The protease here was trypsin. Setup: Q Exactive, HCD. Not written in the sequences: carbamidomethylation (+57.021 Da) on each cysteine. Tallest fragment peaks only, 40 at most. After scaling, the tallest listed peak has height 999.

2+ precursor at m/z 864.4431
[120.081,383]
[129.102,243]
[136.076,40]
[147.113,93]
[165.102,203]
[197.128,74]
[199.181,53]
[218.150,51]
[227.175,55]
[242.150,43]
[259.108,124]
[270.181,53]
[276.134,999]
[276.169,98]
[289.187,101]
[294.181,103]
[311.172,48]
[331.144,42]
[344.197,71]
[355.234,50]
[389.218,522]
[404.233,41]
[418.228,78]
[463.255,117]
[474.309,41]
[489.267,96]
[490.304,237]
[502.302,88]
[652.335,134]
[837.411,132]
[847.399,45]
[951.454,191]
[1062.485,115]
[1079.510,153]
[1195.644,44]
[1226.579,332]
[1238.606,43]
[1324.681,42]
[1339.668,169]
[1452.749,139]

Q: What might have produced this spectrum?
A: FQLLFQNGQYAEAAK (near certain)

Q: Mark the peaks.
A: y1 +K at 147.11 | y2 +A at 218.15 | y3 +A at 289.19 | y4 +E at 418.23 | y5 +A at 489.27 | y6 +Y at 652.34 | y8 +GQ at 837.41 | y9 +N at 951.45 | y10 +Q at 1079.51 | y11 +F at 1226.58 | y12 +L at 1339.67 | y13 +L at 1452.75 | b2 +FQ at 276.13 | b3 +L at 389.22 | b4 +L at 502.30 | y1-H2O at 129.10 | y10-NH3 at 1062.49 | b2-NH3 at 259.11 | a4 at 474.31 | int LL-CO at 199.18 | int LL at 227.18 | int QL at 242.15 | int QLL at 355.23 | imm. F at 120.08 | imm. Y at 136.08

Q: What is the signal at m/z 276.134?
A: m/z: 276.134 | Ion: b2 | Description: the first 2 residues (FQ), charge 1+

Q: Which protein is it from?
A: Clathrin heavy chain (PSYICH_LOCUS11920, A0A9P0GDL2), residues 375 to 389.

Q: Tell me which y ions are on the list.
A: y1, y2, y3, y4, y5, y6, y8, y9, y10, y11, y12 and y13.

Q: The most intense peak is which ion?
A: Identity of m/z 276.134: b2 - the first 2 residues (FQ), charge 1+.